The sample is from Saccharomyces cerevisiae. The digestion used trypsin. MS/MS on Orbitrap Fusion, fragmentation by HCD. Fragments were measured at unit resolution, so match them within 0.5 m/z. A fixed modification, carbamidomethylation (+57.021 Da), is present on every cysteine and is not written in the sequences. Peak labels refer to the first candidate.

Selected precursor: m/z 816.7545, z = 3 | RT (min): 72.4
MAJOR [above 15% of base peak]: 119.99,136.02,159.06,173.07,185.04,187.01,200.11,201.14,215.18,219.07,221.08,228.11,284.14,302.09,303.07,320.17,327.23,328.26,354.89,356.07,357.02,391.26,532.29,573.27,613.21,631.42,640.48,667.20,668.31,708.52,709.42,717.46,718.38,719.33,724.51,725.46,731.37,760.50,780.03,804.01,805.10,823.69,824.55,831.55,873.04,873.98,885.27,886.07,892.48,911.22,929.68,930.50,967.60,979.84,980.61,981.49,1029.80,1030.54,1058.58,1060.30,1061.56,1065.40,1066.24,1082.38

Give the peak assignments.
y2 = 284.14, Imm-F = 119.99, y15^2 = 873.04, y17^2 = 979.84, y8 = 981.49, y14^2 = 823.69, y1 = 185.04, b4 = 391.26, y16^2 = 929.68, y6 = 731.37, y3^2 = 200.11, b3 = 320.17, b2 = 173.07, y18^2 = 1029.80, b6-H2O = 573.27, y13^2 = 780.03

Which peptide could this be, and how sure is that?
ATFAVTLVSESFLTHLSNMDVR[+10.0083]
How sure: very high